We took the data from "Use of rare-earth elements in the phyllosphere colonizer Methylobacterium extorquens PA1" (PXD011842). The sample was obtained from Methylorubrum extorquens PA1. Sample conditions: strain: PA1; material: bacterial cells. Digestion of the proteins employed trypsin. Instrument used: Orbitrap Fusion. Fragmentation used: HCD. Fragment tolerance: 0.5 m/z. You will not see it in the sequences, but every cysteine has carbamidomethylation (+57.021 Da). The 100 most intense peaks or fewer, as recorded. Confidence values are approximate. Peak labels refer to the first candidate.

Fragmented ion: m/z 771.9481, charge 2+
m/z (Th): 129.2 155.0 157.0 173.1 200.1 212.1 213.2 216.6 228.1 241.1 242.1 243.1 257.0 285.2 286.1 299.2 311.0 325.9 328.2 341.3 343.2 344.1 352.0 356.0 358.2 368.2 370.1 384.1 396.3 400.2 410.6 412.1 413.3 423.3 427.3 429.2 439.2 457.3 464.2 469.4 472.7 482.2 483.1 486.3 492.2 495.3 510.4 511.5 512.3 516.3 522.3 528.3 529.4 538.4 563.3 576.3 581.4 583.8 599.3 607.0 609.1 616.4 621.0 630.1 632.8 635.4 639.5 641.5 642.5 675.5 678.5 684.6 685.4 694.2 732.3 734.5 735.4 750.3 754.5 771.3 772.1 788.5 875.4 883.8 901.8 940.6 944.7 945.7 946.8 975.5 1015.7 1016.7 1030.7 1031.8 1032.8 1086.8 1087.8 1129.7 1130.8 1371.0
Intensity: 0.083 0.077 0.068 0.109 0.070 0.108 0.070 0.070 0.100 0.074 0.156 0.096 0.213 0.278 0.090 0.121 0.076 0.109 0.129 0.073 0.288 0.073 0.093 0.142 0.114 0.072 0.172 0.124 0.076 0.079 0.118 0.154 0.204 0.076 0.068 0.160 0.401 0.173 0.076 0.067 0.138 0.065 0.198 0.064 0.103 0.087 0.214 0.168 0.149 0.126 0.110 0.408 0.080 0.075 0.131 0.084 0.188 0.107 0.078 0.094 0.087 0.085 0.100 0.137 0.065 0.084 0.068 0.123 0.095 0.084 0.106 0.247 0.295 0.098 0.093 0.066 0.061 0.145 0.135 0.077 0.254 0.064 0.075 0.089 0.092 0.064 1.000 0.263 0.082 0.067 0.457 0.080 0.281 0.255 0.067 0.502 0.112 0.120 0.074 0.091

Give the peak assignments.
y4 522.3; y5 635.4; y6 734.5; y8 944.7; y9 1015.7; y10 1086.8; y14 1371.0; b2 173.1; b6 457.3; b7 528.3; b8 599.3; y1-H2O 129.2; b2-H2O 155.0; b3-H2O 212.1; b7-H2O 510.4; b8-H2O 581.4; b9-H2O 678.5; a6 429.2; b7 M+1 529.4; y8 M+1 945.7; y9 M+1 1016.7; y10 M+1 1087.8

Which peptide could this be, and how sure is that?
ATGGGLAAPIVLDFLK, 99%

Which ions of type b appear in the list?
b2, b6, b7 and b8.

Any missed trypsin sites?
It has none.

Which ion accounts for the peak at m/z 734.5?
That's y6 at m/z 734.5, in other words the last 6 residues (VLDFLK), charge 1+.

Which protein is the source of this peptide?
Penicillin-binding protein 1A (KEC54_20640, A0AAX3WDA1), residues 714 to 729 (shared; other genes: 1).